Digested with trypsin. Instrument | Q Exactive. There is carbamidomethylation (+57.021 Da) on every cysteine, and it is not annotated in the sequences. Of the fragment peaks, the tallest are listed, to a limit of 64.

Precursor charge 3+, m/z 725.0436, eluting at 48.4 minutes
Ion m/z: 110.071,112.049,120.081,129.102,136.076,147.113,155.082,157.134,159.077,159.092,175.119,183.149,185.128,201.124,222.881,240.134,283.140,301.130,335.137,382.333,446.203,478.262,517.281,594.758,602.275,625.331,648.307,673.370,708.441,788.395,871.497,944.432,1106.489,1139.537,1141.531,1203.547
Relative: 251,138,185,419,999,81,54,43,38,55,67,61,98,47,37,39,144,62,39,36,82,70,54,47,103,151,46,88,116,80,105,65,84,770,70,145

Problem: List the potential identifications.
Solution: IAIKPGQYVPGNM[Oxidation]YFTTTR
Assignment confidence: 0.99

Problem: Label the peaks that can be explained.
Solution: 120.081 = immonium F, 136.076 = immonium Y, 155.082 = int(PG), 157.134 = a2, 175.119 = y1, 185.128 = b2, 283.140 = int(PGQ), 446.203 = int(PGQY), 478.262 = y4, 602.275 = y10++, 625.331 = y5, 708.441 = b7, 788.395 = y6, 871.497 = b8, 1106.489 = y9, 1203.547 = y10

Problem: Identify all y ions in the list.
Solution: y1, y4, y5, y6, y9 and y10.